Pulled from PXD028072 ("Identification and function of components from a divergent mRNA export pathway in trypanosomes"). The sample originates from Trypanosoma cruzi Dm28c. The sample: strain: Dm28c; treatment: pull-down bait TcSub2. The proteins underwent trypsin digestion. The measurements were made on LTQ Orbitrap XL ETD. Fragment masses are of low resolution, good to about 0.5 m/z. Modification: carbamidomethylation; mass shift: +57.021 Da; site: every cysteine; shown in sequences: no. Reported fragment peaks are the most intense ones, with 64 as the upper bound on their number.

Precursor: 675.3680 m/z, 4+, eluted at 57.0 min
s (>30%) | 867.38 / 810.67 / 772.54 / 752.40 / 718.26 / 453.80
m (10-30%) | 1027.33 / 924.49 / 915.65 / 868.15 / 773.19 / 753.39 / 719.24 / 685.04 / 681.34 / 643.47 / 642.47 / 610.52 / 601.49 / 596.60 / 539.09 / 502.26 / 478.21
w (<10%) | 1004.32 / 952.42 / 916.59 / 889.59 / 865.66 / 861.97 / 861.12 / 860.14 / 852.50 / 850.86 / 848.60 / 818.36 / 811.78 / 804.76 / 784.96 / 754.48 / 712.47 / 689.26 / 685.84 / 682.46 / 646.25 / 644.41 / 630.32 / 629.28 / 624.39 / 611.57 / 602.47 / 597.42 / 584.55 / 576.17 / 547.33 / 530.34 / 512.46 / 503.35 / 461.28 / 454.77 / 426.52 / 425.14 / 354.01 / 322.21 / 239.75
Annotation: 539.09 = y5, 681.34 = y7 +AA, 752.40 = y8 +A, 860.14 = y17^2, 1027.33 = y20^2 +SCS, 685.04 = y20^3, 718.26 = y21^3 +V, 772.54 = y22^3 +Y, 810.67 = y23^3 +N, 867.38 = y25^3 +GL, 547.33 = b5, 646.25 = b6 +V, 924.49 = b17^2, 601.49 = y13-H2O^2, 629.28 = b6-NH3, 915.65 = b17-H2O^2, 610.52 = y13^2 or y6, 682.46 = y7 iso1, 753.39 = y8 iso1
Peptide: VGLNYVSCSPFRVPVATVAAAHAALK
ID confidence: 99%
Modifications: only the fixed ones
Theoretical neutral mass: 2697.4425 Da
Error: +0.2 ppm
Cleavages seen: 10 of 25
Observed mass: 2697.443 Da
Order taken from the database: G2-L3, S7-S9, P10-T17, H22-K26